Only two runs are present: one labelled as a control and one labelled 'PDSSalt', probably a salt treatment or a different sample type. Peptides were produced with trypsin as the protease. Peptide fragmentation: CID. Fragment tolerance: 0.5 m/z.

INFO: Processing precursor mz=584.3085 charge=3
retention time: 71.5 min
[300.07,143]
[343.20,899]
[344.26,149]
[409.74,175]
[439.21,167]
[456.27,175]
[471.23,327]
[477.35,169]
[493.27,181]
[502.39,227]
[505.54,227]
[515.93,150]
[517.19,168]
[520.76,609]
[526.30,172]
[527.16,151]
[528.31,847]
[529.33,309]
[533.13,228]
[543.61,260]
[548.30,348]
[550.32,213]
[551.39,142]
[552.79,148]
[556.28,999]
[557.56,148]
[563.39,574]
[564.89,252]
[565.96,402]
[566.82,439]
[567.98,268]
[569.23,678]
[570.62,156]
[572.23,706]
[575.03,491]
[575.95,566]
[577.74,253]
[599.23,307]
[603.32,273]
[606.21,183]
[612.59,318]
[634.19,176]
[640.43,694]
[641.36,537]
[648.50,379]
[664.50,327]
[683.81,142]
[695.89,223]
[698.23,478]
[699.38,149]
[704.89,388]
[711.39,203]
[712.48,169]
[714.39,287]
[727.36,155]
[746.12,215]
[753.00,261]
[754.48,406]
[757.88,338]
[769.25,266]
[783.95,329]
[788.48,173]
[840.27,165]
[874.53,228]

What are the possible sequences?
ALSALLAAYYDAGQPAR
Est. probability: 99%
Alternative assignments: -

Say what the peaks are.
- 471.23: y4
- 528.31: y5
- 599.23: y6
- 714.39: y7
- 439.21: y8^2
- 520.76: y9^2
- 556.28: y10^2
- 648.50: y12^2
- 783.95: y15^2
- 456.27: b5
- 640.43: b7
- 711.39: b8
- 874.53: b9
- 612.59: b12^2
- 603.32: b12-H2O^2
- 343.20: y3 or b4
- 695.89: b14-H2O^2 or y13-H2O^2
- 704.89: y13^2 or b14^2
- 529.33: y5 isotope